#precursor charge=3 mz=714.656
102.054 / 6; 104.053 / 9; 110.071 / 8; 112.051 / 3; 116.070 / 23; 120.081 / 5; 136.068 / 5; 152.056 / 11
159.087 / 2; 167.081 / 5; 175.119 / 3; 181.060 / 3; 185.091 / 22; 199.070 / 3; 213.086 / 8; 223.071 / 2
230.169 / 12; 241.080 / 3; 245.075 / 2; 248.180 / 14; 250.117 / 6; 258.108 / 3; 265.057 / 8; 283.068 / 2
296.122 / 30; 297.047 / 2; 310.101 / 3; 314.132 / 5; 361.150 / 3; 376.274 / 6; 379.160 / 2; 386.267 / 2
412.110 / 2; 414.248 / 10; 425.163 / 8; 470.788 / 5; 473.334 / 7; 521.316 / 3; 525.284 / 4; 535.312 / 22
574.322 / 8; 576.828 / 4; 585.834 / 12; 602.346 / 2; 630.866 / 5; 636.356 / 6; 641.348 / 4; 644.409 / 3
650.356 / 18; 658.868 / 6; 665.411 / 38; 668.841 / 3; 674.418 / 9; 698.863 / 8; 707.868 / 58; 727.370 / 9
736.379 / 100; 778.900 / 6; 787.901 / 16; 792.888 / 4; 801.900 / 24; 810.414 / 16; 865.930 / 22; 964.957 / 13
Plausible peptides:
- (+229.16)-RQLAELETEDGMQES(+79.97)P, probability 0.99
Molecular formula: C82[13C]4H142N22[15N]O36PS | Monoisotopic mass: 2140.9551 Da | Matched intensity: 61% | Cleavages seen: 12 of 15 | Source protein: Myotubularin-related protein 9 (MTMR9, Q96QG7) | Location: 534-549 | Neutral mass: 2140.946 Da | Residues whose order the peaks leave open: Q2-E5
Peak labels: {"Imm-E": 102.05, "Imm-M": 104.05, "y1": 116.07, "y2-H3PO4": 185.09, "cleaved tag": 230.17, "internal ED": 245.08, "internal QE": 258.11, "y2-H2O": 265.06, "y2": 283.07, "internal ES(+79.97)": 297.05, "y3-H3PO4": 314.13, "b1": 386.27, "y3": 412.11, "b5++": 414.25, "b6++": 470.79, "b7++": 535.31, "b8-H2O++": 576.83, "b8++": 585.83, "b9-H2O++": 641.35, "b9++": 650.36, "b10-H2O++": 698.86, "b10++": 707.87, "b11-H2O++": 727.37, "b11++": 736.38, "b12-H2O++": 792.89, "b12++": 801.90, "b13++": 865.93, "b15-H3PO4++": 964.96}

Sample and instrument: The sample originates from Homo sapiens. The study compares two structurally related multi-kinase inhibitors, foretinib and cabozantinib, in lung cancer cells to explain their different anticancer activity. This dataset holds IMAC phosphoproteomics of H1155 cells treated with either drug or DMSO in duplicate, with all six samples combined in one TMT 6-plex pool and split into fractions. Sample conditions: strain: NCI-H1155; material: cells; health: lung cancer cell line; dose: 1 µM; time: 3 h; extract: IMAC phosphopeptide enrichment; tmt channels: DMSO vehicle, foretinib, cabozantinib (duplicates each). Protease: trypsin. Instrument = Q Exactive.